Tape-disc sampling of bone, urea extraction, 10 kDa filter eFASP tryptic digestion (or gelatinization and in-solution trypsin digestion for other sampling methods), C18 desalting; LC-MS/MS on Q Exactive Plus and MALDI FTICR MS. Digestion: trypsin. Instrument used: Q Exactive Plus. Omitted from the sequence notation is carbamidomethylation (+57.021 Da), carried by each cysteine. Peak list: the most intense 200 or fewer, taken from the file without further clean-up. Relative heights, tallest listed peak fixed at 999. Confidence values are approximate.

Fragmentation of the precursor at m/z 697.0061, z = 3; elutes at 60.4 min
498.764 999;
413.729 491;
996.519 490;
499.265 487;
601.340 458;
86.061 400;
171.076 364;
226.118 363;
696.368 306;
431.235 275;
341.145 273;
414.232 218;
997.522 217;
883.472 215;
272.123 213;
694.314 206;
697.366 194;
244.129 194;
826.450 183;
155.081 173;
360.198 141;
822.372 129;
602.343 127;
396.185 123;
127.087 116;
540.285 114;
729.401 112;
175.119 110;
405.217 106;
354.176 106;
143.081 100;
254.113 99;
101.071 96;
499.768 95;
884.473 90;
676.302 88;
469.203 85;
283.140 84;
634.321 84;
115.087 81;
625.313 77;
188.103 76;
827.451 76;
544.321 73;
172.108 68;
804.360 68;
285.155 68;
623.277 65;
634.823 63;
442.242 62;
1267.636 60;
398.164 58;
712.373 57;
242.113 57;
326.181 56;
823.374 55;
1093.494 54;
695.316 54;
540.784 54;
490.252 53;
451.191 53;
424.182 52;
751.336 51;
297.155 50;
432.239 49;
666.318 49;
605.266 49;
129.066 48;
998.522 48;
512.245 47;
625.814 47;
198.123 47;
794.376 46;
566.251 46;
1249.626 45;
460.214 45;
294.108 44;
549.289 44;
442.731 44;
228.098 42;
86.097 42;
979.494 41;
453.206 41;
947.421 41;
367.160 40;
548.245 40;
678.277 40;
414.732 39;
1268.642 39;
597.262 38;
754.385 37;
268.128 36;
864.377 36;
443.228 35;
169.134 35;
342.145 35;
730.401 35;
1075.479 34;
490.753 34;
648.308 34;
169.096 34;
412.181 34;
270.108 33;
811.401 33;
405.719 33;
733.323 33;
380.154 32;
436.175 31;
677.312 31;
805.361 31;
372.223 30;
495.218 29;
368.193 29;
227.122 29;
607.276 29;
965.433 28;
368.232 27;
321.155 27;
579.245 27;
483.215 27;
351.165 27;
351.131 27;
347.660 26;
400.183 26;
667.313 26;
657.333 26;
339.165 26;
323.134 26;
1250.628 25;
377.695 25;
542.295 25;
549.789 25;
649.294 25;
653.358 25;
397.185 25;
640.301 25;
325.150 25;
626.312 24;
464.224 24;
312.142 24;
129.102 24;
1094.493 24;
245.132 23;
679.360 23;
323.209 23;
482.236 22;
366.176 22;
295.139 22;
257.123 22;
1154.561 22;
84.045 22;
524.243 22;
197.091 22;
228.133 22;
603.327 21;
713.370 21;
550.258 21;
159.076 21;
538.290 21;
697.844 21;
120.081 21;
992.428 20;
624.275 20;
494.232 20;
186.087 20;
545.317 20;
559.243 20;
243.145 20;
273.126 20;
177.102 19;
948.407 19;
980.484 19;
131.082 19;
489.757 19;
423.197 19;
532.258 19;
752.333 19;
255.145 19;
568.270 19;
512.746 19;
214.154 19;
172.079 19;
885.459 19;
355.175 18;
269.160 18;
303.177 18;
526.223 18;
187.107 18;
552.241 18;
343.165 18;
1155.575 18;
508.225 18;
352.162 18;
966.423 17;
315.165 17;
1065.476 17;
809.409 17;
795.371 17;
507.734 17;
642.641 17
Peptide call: GAPGADGPAGAP[Oxidation]GTP[Oxidation]GPQGIAGQR (0.70)
Observed mass: 2087.996 Da
Labelled peaks:
* 175.119 = y1+
* 303.177 = y2+
* 360.198 = y3+
* 431.235 = y4+
* 544.321 = y5+
* 601.340 = y6+
* 729.401 = y7+
* 826.450 = y8+
* 413.729 = y8++
* 883.472 = y9+
* 442.242 = y9++
* 996.519 = y10+
* 498.764 = y10++
* 549.289 = y11++
* 1267.636 = y13+
* 634.321 = y13++
* 129.066 = b2+
* 226.118 = b3+
* 283.140 = b4+
* 354.176 = b5+
* 469.203 = b6+
* 526.223 = b7+
* 623.277 = b8+
* 694.314 = b9+
* 751.336 = b10+
* 822.372 = b11+
* 1093.494 = b14+
* 712.373 = y7-NH3+
* 405.217 = y8-NH3++
* 979.494 = y10-NH3+
* 490.252 = y10-NH3++
* 540.285 = y11-H2O++
* 1249.626 = y13-H2O+
* 625.313 = y13-H2O++
* 451.191 = b6-H2O+
* 605.266 = b8-H2O+
* 676.302 = b9-H2O+
* 733.323 = b10-H2O+
* 804.360 = b11-H2O+
* 1075.479 = b14-H2O+
* 101.071 = a2+
* 198.123 = a3+
* 255.145 = a4+
* 326.181 = a5+
* 666.318 = a9+
* 794.376 = a11+
* 127.087 = int. PG-CO
* 131.082 = int. GT-CO
* 143.081 = int. P[Oxidation]G-CO
* 155.081 = int. PG
* 159.076 = int. GT
* 169.096 = int. AP
* 171.076 = int. P[Oxidation]G
* 186.087 = int. QG
* 242.113 = int. GAP[Oxidation]
* 254.113 = int. P[Oxidation]GT-H2O
* 257.123 = int. AGQ
* 268.128 = int. P[Oxidation]GP
* 270.108 = int. DGP
* 272.123 = int. P[Oxidation]GT
* 297.155 = int. APGA
* 341.145 = int. PGAD
* 396.185 = int. P[Oxidation]GPQ
* 398.164 = int. PGADG
* 453.206 = int. P[Oxidation]GPQG
* 495.218 = int. PGADGP
* 84.045 = imm(Q-NH3)
* 86.097 = imm(L/I)
* 172.079 = int. P[Oxidation]G isotope
* 227.122 = b3+ isotope
* 273.126 = int. P[Oxidation]GT isotope
* 342.145 = int. PGAD isotope
* 397.185 = int. P[Oxidation]GPQ isotope
* 405.719 = y8-NH3++ isotope
* 414.232 = y8++ isotope
* 414.732 = y8++ 2nd isotope
* 432.239 = y4+ isotope
* 490.753 = y10-NH3++ isotope
* 499.265 = y10++ isotope
* 499.768 = y10++ 2nd isotope
* 540.784 = y11-H2O++ isotope
* 549.789 = y11++ isotope
* 602.343 = y6+ isotope
* 624.275 = b8+ isotope
* 625.814 = y13-H2O++ isotope
* 626.312 = y13-H2O++ 2nd isotope
* 634.823 = y13++ isotope
* 677.312 = b9-H2O+ isotope
* 695.316 = b9+ isotope
* 713.370 = y7-NH3+ isotope
* 730.401 = y7+ isotope
* 752.333 = b10+ isotope
* 805.361 = b11-H2O+ isotope
* 823.374 = b11+ isotope
* 827.451 = y8+ isotope
* 884.473 = y9+ isotope
* 997.522 = y10+ isotope
* 998.522 = y10+ 2nd isotope
* 1094.493 = b14+ isotope
* 1250.628 = y13-H2O+ isotope
* 1268.642 = y13+ isotope